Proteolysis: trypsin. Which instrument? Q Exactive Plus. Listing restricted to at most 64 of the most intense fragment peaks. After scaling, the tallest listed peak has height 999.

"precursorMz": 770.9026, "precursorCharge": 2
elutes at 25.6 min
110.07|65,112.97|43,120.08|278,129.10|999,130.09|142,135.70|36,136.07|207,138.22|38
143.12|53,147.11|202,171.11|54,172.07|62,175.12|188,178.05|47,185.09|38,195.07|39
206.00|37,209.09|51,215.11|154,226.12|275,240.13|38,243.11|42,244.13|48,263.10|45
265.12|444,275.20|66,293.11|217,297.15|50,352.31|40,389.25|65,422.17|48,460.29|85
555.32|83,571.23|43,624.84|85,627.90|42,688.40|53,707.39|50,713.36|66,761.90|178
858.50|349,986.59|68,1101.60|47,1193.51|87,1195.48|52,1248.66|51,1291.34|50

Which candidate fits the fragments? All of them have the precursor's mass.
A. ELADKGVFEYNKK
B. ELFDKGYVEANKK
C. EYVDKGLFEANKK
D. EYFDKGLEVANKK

D, peptide EYFDKGLEVANKK.

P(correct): 99%
Annotation:
ion	m/z
Imm-F	120.08
y1-H2O+	129.10
y1-NH3+	130.09
Imm-Y	136.07
GL-CO internal	143.12
y1+	147.11
GL internal	171.11
DK internal	244.13
FD internal	263.10
a2+	265.12
y2+	275.20
b2+	293.11
y3+	389.25
b3-H2O+	422.17
y4+	460.29
y11++	624.84
y6+	688.40
parent-H2O++	761.90
y8+	858.50
y9+	986.59
y10+	1101.60